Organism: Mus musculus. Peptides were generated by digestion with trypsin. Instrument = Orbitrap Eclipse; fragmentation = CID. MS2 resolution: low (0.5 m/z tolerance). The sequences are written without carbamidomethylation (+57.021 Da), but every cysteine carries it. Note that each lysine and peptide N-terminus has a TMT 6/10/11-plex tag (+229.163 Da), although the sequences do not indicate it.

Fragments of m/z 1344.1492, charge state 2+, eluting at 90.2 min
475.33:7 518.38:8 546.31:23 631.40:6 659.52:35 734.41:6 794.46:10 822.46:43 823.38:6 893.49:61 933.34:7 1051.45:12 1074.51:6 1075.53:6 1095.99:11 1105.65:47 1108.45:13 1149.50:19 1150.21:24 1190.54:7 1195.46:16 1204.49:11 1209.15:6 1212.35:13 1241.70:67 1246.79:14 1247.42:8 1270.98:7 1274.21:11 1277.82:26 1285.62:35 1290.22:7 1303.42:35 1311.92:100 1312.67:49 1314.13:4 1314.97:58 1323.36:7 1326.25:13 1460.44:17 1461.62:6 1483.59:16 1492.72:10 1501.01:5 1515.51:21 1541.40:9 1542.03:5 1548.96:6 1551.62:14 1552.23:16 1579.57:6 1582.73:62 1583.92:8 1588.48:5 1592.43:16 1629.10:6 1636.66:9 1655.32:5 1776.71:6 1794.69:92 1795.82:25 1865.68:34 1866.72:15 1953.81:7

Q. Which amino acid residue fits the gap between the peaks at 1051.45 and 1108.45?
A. The step is 57.00; glycine (G) has residue mass 57.02 and matches it.

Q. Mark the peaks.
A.
734.41 y7
1051.45 y10
1108.45 y11
1195.46 y12
1483.59 y15
1582.73 y16
1794.69 y18
1865.68 y19
933.34 y19++
475.33 b3
546.31 b4
659.52 b5
822.46 b6
893.49 b7
1105.65 b9
1204.49 b10
1492.72 b13
1579.57 b14
1636.66 b15
1953.81 b18
1776.71 y18-H2O
518.38 a4
631.40 a5
794.46 a6
823.38 b6 13C
1583.92 y16 13C
1795.82 y18 13C
1866.72 y19 13C

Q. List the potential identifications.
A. STGALYAPDVCGASGPGYGISQSSR
Confidence: 99%
Also possible: n/a

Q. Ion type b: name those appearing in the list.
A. b3, b4, b5, b6, b7, b9, b10, b13, b14, b15 and b18.

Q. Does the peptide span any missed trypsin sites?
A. None present.